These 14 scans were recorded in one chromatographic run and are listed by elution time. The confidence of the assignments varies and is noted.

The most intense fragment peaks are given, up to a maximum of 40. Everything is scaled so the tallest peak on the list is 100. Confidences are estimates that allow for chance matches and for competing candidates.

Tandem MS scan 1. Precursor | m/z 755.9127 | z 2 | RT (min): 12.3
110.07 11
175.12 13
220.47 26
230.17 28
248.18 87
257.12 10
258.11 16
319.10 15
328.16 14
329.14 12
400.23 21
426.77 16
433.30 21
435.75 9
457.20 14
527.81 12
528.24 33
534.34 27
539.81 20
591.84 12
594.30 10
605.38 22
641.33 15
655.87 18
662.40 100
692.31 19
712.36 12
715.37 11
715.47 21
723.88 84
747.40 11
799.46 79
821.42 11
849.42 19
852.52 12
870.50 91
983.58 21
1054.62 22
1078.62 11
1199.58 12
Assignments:
y2 +GK[+229.1629] 433.30
y3 +T 534.34
y4 +A 605.38
y5 +G 662.40
y6 +H 799.46
y7 +A 870.50
y7 2+ 435.75
y8 +I 983.58
y9 +A 1054.62
y9 2+ 527.81
y10 2+ +Q 591.84
y12 2+ +GA 655.87
b3 +AEG 258.11
b4 +A 329.14
b5 +Q 457.20
b6 +A 528.24
b7 +I 641.33
b8 +A 712.36
b9 +H 849.42
a9 821.42
precursor-NH3 2+ 747.40
int(GAQ) 257.12
int(GAQA) 328.16
immonium H 110.07
whole tag 230.17
Best match: AEGAQAIAHGATGK[+229.1629]
Probability correct: 99%
Theoretical neutral mass: 1509.8102 Da

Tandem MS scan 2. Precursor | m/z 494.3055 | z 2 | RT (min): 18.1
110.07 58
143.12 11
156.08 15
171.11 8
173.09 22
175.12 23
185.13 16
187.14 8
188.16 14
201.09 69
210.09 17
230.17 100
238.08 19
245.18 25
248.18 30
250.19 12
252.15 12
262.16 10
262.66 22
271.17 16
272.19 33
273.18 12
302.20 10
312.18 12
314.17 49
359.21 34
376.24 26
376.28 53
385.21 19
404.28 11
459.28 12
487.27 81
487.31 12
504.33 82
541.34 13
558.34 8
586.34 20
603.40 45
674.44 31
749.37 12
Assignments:
y1 +K[+229.1629] 376.28
y2 +Q 504.33
y3 +V 603.40
y4 +A 674.44
b2 +AE 201.09
b3 +L 314.17
b4 +A 385.21
y2-NH3 487.31
a2 173.09
whole tag 230.17
Best match: AELAVQK[+229.1629]
Probability correct: 99%
Theoretical neutral mass: 986.5963 Da

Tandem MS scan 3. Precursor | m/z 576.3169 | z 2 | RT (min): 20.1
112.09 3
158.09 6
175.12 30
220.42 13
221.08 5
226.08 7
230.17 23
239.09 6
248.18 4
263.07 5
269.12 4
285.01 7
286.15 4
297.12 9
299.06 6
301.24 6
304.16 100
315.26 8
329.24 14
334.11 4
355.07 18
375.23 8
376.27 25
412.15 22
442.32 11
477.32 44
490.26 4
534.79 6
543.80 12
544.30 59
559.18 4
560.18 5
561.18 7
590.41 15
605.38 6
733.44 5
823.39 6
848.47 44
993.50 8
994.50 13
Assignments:
y1 +R 175.12
y2 +E 304.16
y6 823.39
b1 +[+229.1629]-V 329.24
b2 +L 442.32
b3 +Y 605.38
b4 +Q 733.44
b5 +D 848.47
y1-NH3 158.09
y2-H2O 286.15
a1 301.24
immonium R-NH3 112.09
whole tag 230.17
Best match: [+229.1629]-VLYQDER
Probability correct: 99%
Theoretical neutral mass: 1150.6185 Da | Peptide ends: one end was not made by the enzyme

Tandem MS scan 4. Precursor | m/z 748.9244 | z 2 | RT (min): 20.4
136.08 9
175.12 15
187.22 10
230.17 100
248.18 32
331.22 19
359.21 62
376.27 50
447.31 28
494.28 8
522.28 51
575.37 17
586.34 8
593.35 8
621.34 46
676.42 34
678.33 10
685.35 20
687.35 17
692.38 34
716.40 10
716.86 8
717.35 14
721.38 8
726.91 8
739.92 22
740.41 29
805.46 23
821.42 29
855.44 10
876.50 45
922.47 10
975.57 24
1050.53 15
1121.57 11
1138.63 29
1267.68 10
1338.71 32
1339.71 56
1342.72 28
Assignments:
y1 +K[+229.1629] 376.27
y2 +A 447.31
y3 +Q 575.37
y4 +T 676.42
y5 +E 805.46
y6 +A 876.50
y7 +V 975.57
y8 +Y 1138.63
b1 +[+229.1629]-E 359.21
b2 +Y 522.28
b3 +V 621.34
b4 +A 692.38
b5 +E 821.42
b6 +T 922.47
b7 +Q 1050.53
b8 +A 1121.57
a1 331.22
a2 494.28
a3 593.35
precursor-H2O 2+ 739.92
precursor-NH3 2+ 740.41
immonium Y 136.08
whole tag 230.17
Best match: [+229.1629]-EYVAETQAK[+229.1629]
Probability correct: 99%
Theoretical neutral mass: 1495.8288 Da | Peptide ends: one end was not made by the enzyme

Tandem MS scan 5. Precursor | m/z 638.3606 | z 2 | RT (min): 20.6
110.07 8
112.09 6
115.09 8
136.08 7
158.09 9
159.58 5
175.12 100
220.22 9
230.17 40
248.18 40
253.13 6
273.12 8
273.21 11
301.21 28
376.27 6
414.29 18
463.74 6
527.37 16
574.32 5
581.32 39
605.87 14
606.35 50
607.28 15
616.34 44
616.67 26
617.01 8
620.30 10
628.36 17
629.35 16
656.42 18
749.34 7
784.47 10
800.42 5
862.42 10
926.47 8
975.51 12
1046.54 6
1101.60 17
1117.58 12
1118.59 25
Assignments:
y1 +R 175.12
y5 620.30
y6 +E 749.34
y7 +I 862.42
y8 +I 975.51
b1 +[+229.1629]-A 301.21
b2 +I 414.29
b3 +I 527.37
b4 +E 656.42
b5 +Q 784.47
b8 +TTD 1101.60
y1-NH3 158.09
y2-NH3 273.12
a1 273.21
precursor-H2O 2+ 629.35
immonium R-NH3 112.09
whole tag 230.17
Best match: [+229.1629]-AIIEQTTDR
Probability correct: 99%
Theoretical neutral mass: 1274.7033 Da | Peptide ends: one end was not made by the enzyme

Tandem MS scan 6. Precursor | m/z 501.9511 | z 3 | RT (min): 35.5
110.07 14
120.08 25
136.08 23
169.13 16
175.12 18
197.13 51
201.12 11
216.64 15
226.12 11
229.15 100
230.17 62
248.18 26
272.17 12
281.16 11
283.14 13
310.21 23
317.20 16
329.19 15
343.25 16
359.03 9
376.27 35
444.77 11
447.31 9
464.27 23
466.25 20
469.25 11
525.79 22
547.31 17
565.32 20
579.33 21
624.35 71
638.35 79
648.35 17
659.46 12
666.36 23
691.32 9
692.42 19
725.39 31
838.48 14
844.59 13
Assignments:
y2 +PL 229.15
y6 725.39
y7 +I 838.48
b1 +[+229.1629]-S 317.20
b2 +F 464.27
b3 +T 565.32
b4 +T 666.36
b7 2+ +IDR 525.79
b9 2+ +PQ 638.35
b3-H2O 547.31
b4-H2O 648.35
int(PQ) 226.12
immonium F 120.08
whole tag 230.17
Best match: [+229.1629]-SFTTIDRPQPL
Probability correct: 99%
Theoretical neutral mass: 1502.8296 Da | Peptide ends: one end was not made by the enzyme

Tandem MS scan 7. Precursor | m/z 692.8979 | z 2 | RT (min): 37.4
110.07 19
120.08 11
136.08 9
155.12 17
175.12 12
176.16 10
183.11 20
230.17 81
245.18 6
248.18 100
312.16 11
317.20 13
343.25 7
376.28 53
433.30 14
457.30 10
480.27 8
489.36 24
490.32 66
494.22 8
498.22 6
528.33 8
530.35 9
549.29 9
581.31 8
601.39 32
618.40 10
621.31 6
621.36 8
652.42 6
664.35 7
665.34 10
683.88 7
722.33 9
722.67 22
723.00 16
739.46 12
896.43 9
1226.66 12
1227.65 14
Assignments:
y1 +K[+229.1629] 376.28
y2 +I 489.36
y3 +E 618.40
b1 +[+229.1629]-S 317.20
b2 +Y 480.27
b3 +T 581.31
b5 +WE 896.43
precursor-H2O 2+ 683.88
immonium Y 136.08
whole tag 230.17
Best match: [+229.1629]-SYTWEIK[+229.1629]
Probability correct: 99%
Theoretical neutral mass: 1383.7804 Da | Peptide ends: one end was not made by the enzyme

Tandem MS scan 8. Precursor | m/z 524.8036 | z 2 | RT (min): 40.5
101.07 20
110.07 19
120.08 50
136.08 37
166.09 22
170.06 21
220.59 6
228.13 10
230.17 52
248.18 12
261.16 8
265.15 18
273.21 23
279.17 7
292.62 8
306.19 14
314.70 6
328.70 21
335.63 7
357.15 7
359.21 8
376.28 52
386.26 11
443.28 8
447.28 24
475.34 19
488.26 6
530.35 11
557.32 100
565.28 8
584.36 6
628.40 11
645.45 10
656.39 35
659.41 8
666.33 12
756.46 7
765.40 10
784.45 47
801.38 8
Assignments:
y1 +F 166.09
y2 +V 265.15
b2 +[+229.1629]-GV 386.26
b3 +G 443.28
b4 +N 557.32
b5 +V 656.39
b6 +Q 784.45
a5 628.40
a6 756.46
immonium Q 101.07
immonium F 120.08
whole tag 230.17
Best match: [+229.1629]-GVGNVQVF
Probability correct: 99%
Theoretical neutral mass: 1047.5916 Da | Peptide ends: one end was not made by the enzyme

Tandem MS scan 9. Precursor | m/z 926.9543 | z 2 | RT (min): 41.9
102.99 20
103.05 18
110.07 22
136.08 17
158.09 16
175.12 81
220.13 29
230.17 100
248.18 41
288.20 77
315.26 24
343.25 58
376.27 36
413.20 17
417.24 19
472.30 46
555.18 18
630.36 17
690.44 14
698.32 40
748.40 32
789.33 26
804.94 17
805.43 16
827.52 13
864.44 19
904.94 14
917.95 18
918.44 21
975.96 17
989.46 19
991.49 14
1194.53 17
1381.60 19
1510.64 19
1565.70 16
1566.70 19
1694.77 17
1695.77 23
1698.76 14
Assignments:
y1 +R 175.12
y2 +L 288.20
y3 +E 417.24
y11 1381.60
y12 +E 1510.64
b1 +[+229.1629]-L 343.25
b2 +E 472.30
b4 +GT 630.36
b8 1194.53
b11 +LEE 1565.70
y1-NH3 158.09
y7-NH3 989.46
a1 315.26
precursor-H2O 2+ 917.95
precursor-NH3 2+ 918.44
whole tag 230.17
b11 isotope 1566.70
Best match: [+229.1629]-LEGTGC[+57.0215]W[+31.9898]ELEELR
Probability correct: 85%
Other candidates: anything else 15%
Theoretical neutral mass: 1851.8876 Da

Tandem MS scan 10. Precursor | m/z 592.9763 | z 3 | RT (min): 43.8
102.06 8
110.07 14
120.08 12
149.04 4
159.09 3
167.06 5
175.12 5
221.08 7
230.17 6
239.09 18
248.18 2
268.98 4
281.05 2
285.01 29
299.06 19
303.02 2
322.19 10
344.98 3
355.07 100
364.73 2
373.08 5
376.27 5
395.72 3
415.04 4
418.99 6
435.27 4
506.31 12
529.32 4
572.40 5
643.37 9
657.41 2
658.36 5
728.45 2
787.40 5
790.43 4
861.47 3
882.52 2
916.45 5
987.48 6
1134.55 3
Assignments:
y1 +R 175.12
y3 +FL 435.27
y4 +A 506.31
y5 +H 643.37
y5 2+ 322.19
y6 +F 790.43
y6 2+ 395.72
y7 +A 861.47
b3 +[+229.1629]-IGE 529.32
b4 +E 658.36
b5 +E 787.40
b6 +E 916.45
b7 +A 987.48
b8 +F 1134.55
immonium E 102.06
immonium H 110.07
immonium F 120.08
whole tag 230.17
Best match: [+229.1629]-IGEEEEAFHAFLR
Probability correct: 99%
Theoretical neutral mass: 1775.9045 Da | Peptide ends: one end was not made by the enzyme

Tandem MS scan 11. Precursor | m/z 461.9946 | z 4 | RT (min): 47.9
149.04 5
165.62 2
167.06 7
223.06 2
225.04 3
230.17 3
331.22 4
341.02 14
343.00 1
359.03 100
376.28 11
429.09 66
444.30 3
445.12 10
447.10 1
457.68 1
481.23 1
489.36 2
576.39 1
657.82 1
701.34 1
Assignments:
y1 +K[+229.1629] 376.28
y2 +I 489.36
y3 +S 576.39
y9 2+ 657.82
y10 2+ +S 701.34
b1 +[+229.1629]-T 331.22
b2 +L 444.30
whole tag 230.17
Best match: [+229.1629]-TLSDDDILESIK[+229.1629], carrying a calcium ion in place of two protons (+37.947 Da) at an undetermined site
Probability correct: 40%
Other candidates: anything else 60%

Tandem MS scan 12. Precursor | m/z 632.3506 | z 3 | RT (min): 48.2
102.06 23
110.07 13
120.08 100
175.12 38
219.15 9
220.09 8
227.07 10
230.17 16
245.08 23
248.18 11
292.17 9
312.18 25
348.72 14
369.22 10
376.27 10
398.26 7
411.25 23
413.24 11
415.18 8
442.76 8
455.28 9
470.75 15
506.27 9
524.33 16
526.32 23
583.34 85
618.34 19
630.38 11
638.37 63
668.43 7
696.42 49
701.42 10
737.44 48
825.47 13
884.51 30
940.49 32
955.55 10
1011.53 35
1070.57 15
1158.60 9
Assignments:
y1 +R 175.12
y2 +H 312.18
y3 +V 411.25
y4 +L 524.33
y5 +N 638.37
y6 +V 737.44
y6 2+ 369.22
y7 +F 884.51
y7 2+ 442.76
y8 +A 955.55
y9 +D 1070.57
b2 +[+229.1629]-PA 398.26
b3 +G 455.28
b4 +A 526.32
b5 +G 583.34
b6 +L 696.42
b7 +E 825.47
b8 +D 940.49
b9 +A 1011.53
b10 +F 1158.60
a6 668.43
int(ED-H2O) 227.07
int(ED) 245.08
int(GLED) 415.18
immonium E 102.06
immonium H 110.07
immonium F 120.08
whole tag 230.17
Best match: [+229.1629]-PAGAGLEDAFVNLVHR
Probability correct: 99%
Theoretical neutral mass: 1894.0264 Da

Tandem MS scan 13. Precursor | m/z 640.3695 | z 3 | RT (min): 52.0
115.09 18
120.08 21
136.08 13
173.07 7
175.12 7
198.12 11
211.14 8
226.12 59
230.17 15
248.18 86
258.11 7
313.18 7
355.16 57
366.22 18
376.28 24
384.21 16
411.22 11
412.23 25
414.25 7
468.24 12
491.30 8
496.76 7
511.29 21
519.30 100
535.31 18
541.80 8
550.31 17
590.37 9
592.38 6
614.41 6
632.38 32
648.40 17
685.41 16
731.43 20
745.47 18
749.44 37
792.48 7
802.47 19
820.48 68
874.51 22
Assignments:
y1 +K[+229.1629] 376.28
y2 +D 491.30
y3 +V 590.37
b4 614.41
whole tag 230.17
Best match: [+229.1629]-VLTAVGDAVC[+57.0215]IVDK[+229.1629] isolated at M+1
Probability correct: 30%
Other candidates: anything else 70%

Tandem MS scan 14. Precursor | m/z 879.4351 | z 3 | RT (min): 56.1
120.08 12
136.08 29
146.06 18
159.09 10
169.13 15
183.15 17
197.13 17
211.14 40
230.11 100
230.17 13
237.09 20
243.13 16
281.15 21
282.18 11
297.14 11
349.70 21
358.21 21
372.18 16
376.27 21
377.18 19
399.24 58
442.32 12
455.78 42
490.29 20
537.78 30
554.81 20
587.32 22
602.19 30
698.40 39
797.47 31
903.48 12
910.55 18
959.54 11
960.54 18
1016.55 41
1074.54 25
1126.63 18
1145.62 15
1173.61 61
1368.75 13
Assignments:
y2 +VY 281.15
b5 698.40
b6 +V 797.47
b7 +L 910.55
b9 +SE 1126.63
b11 +IE 1368.75
immonium Y 136.08
whole tag 230.17
Best match: [+229.1629]-SPQGVVLSEIEIPDC[+57.0215]NDC[+57.0215]IVY
Probability correct: 90%
Theoretical neutral mass: 2635.2712 Da | Peptide ends: one end was not made by the enzyme

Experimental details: Species: Oceanidesulfovibrio marinus. Sample details: run type: fraction series; strain: CS1; material: cells. Cleaved with trypsin. Instrument = Q Exactive Plus; fragmentation = HCD.